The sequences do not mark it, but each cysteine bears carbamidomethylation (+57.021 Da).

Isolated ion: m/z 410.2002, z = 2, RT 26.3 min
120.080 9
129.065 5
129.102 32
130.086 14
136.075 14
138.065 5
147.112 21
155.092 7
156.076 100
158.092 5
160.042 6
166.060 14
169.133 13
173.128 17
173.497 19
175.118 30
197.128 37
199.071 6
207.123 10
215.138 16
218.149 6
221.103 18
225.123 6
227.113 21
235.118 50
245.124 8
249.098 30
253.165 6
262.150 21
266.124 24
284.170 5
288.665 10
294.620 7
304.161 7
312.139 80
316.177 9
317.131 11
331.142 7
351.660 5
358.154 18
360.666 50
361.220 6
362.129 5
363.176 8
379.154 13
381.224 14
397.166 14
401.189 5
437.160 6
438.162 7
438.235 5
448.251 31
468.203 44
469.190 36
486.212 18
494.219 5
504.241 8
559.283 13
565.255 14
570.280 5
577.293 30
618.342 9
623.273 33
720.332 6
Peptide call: VPEM[+15.9949]EAK
ID confidence: 0.98
Could also be: none in contention
Calculated monoisotopic mass: 818.3844 Da | Precursor mass error: +1.8 ppm | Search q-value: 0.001 | Protein match: Testis-expressed protein 2 (Tex2, Q6ZPJ0) | Species: Mus musculus
Annotated peaks: 129.102: y1-H2O, 130.086: y1-NH3, 147.112: y1, 169.133: a2, 197.128: b2, 218.149: y2, 312.139: y5(2+), 351.660: y6-H2O(2+), 360.666: y6(2+), 401.189: precursor-H2O(2+), 494.219: y4, 623.273: y5, 720.332: y6

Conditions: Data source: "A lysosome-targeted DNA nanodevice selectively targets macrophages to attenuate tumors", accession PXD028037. Taxonomy: Mus musculus. Proteins were proteolysed with trypsin. Acquisition details: instrument Orbitrap Fusion Lumos, fragmentation HCD.